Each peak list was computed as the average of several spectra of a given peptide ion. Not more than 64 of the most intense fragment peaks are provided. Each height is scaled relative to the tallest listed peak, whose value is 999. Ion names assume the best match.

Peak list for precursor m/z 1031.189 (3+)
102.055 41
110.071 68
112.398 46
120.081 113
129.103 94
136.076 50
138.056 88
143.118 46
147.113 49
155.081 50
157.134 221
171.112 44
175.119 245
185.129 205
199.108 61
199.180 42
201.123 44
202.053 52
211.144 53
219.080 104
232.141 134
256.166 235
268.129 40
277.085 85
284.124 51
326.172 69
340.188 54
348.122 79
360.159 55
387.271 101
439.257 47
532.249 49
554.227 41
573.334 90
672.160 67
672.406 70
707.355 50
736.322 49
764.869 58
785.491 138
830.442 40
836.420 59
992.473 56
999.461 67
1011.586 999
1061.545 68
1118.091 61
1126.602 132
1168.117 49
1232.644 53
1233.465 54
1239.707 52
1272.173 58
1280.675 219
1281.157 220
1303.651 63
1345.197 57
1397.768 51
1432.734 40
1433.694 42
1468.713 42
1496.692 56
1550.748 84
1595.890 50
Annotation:
175.119: y1+
387.271: y3+
573.334: y5+
672.406: y6+
785.491: y7+
1011.586: y9+
1126.602: y10+
1239.707: y11+
1397.768: y13+
1595.890: y15+
1280.675: y23++
1345.197: y24++
185.129: b2+
256.166: b3+
532.249: b5+
992.473: b9+
1496.692: b13+
1272.173: y23-NH3++
1303.651: b12-CH4SO+
157.134: a2+
1468.713: a13+
171.112: internal PT-CO
199.108: internal PT
219.080: internal AM(+15.99)
277.085: internal M(+15.99)E
326.172: internal LDP
340.188: internal PEL
348.122: internal AM(+15.99)E
439.257: internal PELV
102.055: imm E
120.081: imm F
1281.157: y23++ M+1
Candidates, best first:
  ALAM(+15.99)EPEVLLFDEPTSALDPELVGEVLR, carrying a sodium ion in place of a proton (+21.982 Da) at an undetermined site | 99%

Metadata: Taxon: Escherichia coli. Fragment ions were generated by HCD.